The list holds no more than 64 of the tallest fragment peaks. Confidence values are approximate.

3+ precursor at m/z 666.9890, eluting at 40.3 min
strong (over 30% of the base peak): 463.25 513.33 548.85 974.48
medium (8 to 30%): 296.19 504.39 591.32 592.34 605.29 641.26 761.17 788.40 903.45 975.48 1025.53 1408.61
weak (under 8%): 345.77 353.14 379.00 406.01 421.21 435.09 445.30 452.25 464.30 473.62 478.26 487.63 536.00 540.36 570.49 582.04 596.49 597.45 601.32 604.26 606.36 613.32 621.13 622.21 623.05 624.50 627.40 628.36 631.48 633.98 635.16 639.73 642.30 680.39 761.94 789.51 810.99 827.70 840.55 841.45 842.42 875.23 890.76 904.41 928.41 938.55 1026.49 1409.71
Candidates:
#1 LHQVYFDAPSC(triox)VKGGTTK (85%)
Elemental formula: C87H135N23O29S
Calculated monoisotopic mass: 1997.9517 Da
Precursor error: -3.3 ppm
Intensity explained: 77%
Bond coverage: 11 of 17
Order not shown by the fragments: L1-Q3, G14-K18
Ions assigned:
- 513.33: y10(2+)
- 974.48: b8
- 548.85: y11(2+)
- 463.25: y5
- 591.32: y6
- 1025.53: y10
- 641.26: b5
- 975.48: b8 iso1
- 504.39: y10-H2O(2+)
- 1408.61: b12
- 903.45: b7
- 296.19: y6(2+)
- 788.40: b6
- 592.34: y6 iso1
- 761.17: y14(2+)
- 1026.49: y10 iso1
- 928.41: y9
- 464.30: y5 iso1
- 841.45: y8
- 1409.71: b12 iso1
- 904.41: b7 iso1
- 345.77: y7(2+)
- 642.30: b5 iso1
- 478.26: b4
- 613.32: a5
- 842.42: y8 iso1
- 421.21: y8(2+)
- 452.25: b7(2+)
- 789.51: b6 iso1
- 445.30: y5-H2O
- 810.99: y15(2+)

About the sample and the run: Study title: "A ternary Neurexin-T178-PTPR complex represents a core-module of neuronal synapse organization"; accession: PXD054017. Organisms in this study: Mus musculus and Rattus norvegicus. Recorded for this sample: material: brain membrane fraction; genotype: HA-NLGN1 knock-in; treatment: affinity purification with anti-HA-NLGN1; method: Orbitrap Elite, CID top10. Digestion enzyme: trypsin. Fragmentation mode: CID. Fragment masses are of low resolution, good to about 0.5 m/z.